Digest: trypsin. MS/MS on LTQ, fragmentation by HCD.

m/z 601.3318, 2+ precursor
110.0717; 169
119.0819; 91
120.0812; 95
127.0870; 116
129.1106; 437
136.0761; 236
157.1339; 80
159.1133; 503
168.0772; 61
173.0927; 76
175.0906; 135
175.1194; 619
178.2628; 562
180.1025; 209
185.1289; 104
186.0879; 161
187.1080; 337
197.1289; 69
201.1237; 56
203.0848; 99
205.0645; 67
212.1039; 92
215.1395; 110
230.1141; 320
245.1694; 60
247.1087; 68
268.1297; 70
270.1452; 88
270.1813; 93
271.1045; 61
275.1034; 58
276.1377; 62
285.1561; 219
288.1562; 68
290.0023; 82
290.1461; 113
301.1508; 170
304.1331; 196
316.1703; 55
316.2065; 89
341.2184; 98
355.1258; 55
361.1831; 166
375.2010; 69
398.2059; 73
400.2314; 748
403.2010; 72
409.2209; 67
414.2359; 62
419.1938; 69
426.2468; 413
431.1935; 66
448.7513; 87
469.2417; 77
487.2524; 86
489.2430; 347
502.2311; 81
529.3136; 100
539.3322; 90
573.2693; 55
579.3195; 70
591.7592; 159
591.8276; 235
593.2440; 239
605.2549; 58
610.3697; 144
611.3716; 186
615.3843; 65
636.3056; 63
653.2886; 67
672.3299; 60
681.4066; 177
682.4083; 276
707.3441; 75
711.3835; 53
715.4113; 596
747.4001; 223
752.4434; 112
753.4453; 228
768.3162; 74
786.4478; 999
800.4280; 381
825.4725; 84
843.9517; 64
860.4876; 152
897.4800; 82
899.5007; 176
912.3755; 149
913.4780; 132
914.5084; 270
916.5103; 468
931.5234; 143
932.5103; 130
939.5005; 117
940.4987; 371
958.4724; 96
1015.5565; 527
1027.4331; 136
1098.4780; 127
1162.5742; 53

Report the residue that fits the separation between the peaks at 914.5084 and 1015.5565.
The step is 101.0481; threonine (T) has residue mass 101.0477 and matches it.

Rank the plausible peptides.
1) SVTQALIQADR - 99%

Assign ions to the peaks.
786.45 -> y7, 175.12 -> y1, 715.41 -> y6, 1015.56 -> y9, 159.11 -> a2, 489.24 -> y4, 187.11 -> b2, 914.51 -> y8, 301.15 -> TQA internal, 361.18 -> y3, 290.15 -> y2, 270.15 -> b3-H2O, 448.75 -> y8-H2O^2+, 487.25 -> b5, 897.48 -> y8-NH3, 469.24 -> b5-H2O, 398.21 -> b4-H2O, 288.16 -> b3, 414.24 -> TQAL internal
Probable co-eluting peptide: QGVYAAALPPGR [z=2] - 186.09 -> b2, 285.16 -> b3, 426.25 -> y4, 539.33 -> y5, 610.37 -> y6, 681.41 -> y7, 752.44 -> y8